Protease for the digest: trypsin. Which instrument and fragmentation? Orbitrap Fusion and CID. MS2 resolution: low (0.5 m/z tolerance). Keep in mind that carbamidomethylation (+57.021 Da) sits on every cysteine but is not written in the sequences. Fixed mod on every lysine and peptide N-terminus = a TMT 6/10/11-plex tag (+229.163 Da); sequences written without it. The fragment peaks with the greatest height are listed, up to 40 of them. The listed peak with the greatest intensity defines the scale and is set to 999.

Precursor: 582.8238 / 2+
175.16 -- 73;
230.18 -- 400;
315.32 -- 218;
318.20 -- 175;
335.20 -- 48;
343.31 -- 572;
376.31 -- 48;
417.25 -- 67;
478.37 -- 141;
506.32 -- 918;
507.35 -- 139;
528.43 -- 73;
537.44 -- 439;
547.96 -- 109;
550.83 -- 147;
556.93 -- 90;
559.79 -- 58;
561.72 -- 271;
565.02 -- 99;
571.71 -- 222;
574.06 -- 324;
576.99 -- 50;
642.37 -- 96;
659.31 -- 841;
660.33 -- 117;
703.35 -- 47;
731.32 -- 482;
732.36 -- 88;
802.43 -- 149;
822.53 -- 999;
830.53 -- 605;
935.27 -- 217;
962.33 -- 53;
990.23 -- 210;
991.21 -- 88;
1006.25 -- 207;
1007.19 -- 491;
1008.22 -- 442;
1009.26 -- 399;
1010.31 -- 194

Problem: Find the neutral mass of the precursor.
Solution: 1163.633 Da, where the mass equals 2 times (m/z − 1.00728).

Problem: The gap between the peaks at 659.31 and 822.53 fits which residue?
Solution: Difference 163.22, in line with tyrosine (Y) (residue mass 163.06).

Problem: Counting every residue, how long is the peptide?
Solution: 7 residues long.

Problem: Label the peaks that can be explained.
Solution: y1 (175.16); a1 (315.32); y2-NH3 (318.20); y2 (335.20); b1 (343.31); y3-NH3 (417.25); a2 (478.37); b2 (506.32); b2 isotope (507.35); precursor-H2O 2+ (574.06); y5-NH3 (642.37); y5 (659.31); y5 isotope (660.33); a4 (703.35); b4 (731.32); b4 isotope (732.36); a5 (802.43); y6 (822.53); b5 (830.53)

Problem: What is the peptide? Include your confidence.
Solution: LYPQVCR (prob. 99%)

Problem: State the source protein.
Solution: EGF-like repeat and discoidin I-like domain-containing protein 3 (EDIL3, O43854), residues 296 to 302.

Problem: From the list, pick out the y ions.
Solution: y1, y2, y5 and y6.